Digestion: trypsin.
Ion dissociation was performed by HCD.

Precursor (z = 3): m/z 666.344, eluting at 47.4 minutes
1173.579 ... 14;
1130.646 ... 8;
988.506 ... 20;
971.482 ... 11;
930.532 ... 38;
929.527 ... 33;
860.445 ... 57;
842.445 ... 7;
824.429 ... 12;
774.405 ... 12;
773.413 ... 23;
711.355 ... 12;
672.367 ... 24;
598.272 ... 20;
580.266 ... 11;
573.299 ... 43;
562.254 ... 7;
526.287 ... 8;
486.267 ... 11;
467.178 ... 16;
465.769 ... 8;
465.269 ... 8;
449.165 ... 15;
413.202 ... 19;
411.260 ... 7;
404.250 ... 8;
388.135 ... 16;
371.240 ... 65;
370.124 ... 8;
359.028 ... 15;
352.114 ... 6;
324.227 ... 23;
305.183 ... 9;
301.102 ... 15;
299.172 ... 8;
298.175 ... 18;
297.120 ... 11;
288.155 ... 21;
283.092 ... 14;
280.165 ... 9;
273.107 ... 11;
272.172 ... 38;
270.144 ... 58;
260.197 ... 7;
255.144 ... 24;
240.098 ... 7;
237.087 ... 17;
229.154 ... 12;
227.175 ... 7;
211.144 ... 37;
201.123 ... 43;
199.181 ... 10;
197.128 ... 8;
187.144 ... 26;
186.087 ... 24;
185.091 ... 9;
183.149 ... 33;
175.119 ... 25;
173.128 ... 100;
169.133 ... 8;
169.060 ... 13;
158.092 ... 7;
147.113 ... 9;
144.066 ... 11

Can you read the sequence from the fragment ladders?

Precursor (3+) at m/z 666.344: neutral mass 1996.010 Da.

y ions read from the C-terminal end; the starting point is water plus a proton (19.018):
y1 175.119: +156.101 = R
y2 272.172: +97.053 = P
y3 371.240: +99.068 = V
y4 486.267: +115.027 = D
y5 573.299: +87.032 = S
y6 672.367: +99.068 = V
y7 773.413: +101.046 = T
y8 860.445: +87.032 = S
y9 988.506: +128.061 = Q
y11 1173.579: +185.073 = perhaps A + N, or G + Q (order unknown)
The gap from the last y ion to the whole peptide (MH+) is 823.44, which corresponds to an unresolved gap

b ladder, starting at 1.007 for a proton, read from the N-terminus:
b ion 301.102: +300.095 = an unresolved gap
b ion 388.135: +87.033 = S
b ion 598.272: +210.137 = perhaps L/I + P (order unknown)
b ion 711.355: +113.083 = L/I

Between the cleavages of b 711.355 and y 1173.579, by the precursor mass: 113.09 = L/I

These steps get as far as (300.095 Da)S(210.137 Da)LL(185.073 Da)QSTVSDVPR, leaving the gaps open. L stands for leucine or isoleucine, which have the same mass.

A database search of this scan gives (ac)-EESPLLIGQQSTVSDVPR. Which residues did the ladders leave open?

Gap 300.095 -> (ac)-EE (300.096)
Gap 210.137 -> PL (210.137)
Gap 185.073 -> GQ (185.080)
The peptide's calculated mass is 1996.011 Da.

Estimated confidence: high, 99%
Peak identities: 144.066 [a1]; 158.092 [y1-NH3]; 169.133 [internal-VP-CO]; 173.128 [internal-TV-CO]; 175.119 [y1]; 183.149 [internal-PL-CO]; 185.091 [internal-SP]; 186.087 [internal-GQ]; 197.128 [internal-VP]; 199.181 [internal-LL-CO]; 201.123 [internal-TV]; 211.144 [internal-PL]; 227.175 [internal-LL]; 255.144 [y2-NH3]; 270.144 [internal-STV-H2O]; 272.172 [y2]; 273.107 [a2]; 280.165 [internal-SPL-H2O]; 283.092 [b2-H2O]; 288.155 [internal-STV]; 298.175 [internal-SPL]; 299.172 [internal-IGQ]; 301.102 [b2]; 324.227 [internal-PLL]; 370.124 [b3-H2O]; 371.240 [y3]; 388.135 [b3]; 411.260 [internal-SPLL]; 467.178 [b4-H2O]; 486.267 [y4]; 573.299 [y5]; 580.266 [b5-H2O]; 598.272 [b5]; 672.367 [y6]; 711.355 [b6]; 773.413 [y7]; 860.445 [y8]; 971.482 [y9-NH3]; 988.506 [y9]; 1173.579 [y11]